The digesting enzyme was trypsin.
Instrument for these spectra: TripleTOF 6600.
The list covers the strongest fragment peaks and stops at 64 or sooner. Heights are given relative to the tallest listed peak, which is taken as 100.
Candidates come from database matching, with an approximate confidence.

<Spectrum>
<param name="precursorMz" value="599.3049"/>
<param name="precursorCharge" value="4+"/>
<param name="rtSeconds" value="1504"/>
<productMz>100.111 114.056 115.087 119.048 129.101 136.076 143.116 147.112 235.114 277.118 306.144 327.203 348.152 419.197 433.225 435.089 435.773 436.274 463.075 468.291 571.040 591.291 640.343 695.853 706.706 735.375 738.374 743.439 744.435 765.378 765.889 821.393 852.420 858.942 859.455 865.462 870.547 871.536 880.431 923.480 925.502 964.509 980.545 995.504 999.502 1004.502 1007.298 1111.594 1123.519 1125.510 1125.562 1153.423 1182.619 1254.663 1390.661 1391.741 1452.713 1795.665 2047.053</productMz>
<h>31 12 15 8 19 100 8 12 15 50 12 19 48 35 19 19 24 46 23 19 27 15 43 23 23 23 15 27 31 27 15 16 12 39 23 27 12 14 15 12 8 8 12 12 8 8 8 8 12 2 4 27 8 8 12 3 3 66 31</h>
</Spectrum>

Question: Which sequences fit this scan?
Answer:
1. (+42.01)-AYAAMKPTKPGLEEPQDQIHK (99%)

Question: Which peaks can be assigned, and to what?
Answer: b1 114.056, y1-H2O 129.101, imm Y 136.076, y1 147.112, b2 277.118, internal YAA 306.144, internal KPT 327.203, b3 348.152, b4 419.197, y7++ 433.225, y5 640.343, y12++ 695.853, y19+++ 706.706, b14++ 765.378, y15++ 858.942, y7 865.462, b18++ 999.502, y9 1123.519, b12-NH3 1254.663, y18 2047.053